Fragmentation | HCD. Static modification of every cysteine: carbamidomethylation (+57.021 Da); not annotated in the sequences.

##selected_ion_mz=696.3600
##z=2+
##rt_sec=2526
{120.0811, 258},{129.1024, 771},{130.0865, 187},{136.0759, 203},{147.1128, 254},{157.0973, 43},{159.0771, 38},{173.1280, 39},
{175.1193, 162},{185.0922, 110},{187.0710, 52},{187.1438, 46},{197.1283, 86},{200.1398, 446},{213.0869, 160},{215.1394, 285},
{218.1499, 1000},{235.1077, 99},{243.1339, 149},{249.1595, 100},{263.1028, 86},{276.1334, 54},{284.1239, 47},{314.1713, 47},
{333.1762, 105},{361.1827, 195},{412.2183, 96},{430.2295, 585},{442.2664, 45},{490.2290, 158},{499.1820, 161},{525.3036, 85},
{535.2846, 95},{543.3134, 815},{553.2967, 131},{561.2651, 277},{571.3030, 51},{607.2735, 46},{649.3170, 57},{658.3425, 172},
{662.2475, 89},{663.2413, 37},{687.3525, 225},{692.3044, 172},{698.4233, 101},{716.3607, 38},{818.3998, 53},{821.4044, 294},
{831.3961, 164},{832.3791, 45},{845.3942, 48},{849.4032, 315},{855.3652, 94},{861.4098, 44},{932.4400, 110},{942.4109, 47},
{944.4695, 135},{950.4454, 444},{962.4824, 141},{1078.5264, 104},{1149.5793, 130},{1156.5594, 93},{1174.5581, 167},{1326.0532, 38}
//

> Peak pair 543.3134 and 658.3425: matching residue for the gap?
Subtraction gives 115.0291, which matches the residue mass of aspartate (D) (115.0269).

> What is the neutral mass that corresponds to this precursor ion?
It is 1390.705 Da, since (m/z − 1.00728) × 2 gives that value.

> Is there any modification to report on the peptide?
Negative.

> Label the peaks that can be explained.
218.1499 [y2]; 543.3134 [y5]; 129.1024 [y1-H2O]; 430.2295 [y4]; 200.1398 [y2-H2O]; 950.4454 [y8]; 849.4032 [b7]; 821.4044 [y7]; 215.1394 [a2]; 147.1128 [y1]; 687.3525 [prec-H2O++]; 136.0759 [imm Y]; 130.0865 [y1-NH3]; 658.3425 [y6]; 1174.5581 [b10]; 831.3961 [b7-H2O]; 213.0869 [int PD]; 243.1339 [b2]; 962.4824 [b8]; 944.4695 [b8-H2O]; 553.2967 [b5-H2O]; 1149.5793 [y10]; 185.0922 [int PD-CO]; 932.4400 [y8-H2O]; 333.1762 [y3]; 412.2183 [y4-H2O]; 1156.5594 [b10-H2O]; 525.3036 [y5-H2O]; 187.0710 [int DA]; 571.3030 [b5]; 314.1713 [b3]; 284.1239 [int PDA]; 442.2664 [b4]; 832.3791 [b7-NH3]; 159.0771 [int DA-CO]; 716.3607 [b6-H2O]

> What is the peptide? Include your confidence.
{"EIAKEYDLPDAK": "firm"}

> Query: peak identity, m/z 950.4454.
It is y8 at m/z 950.4454: the last 8 residues (EYDLPDAK), charge 1+.

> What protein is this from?
Outer dynein arm-docking complex subunit 4 (ODAD4, Q96NG3), residues 348 to 359.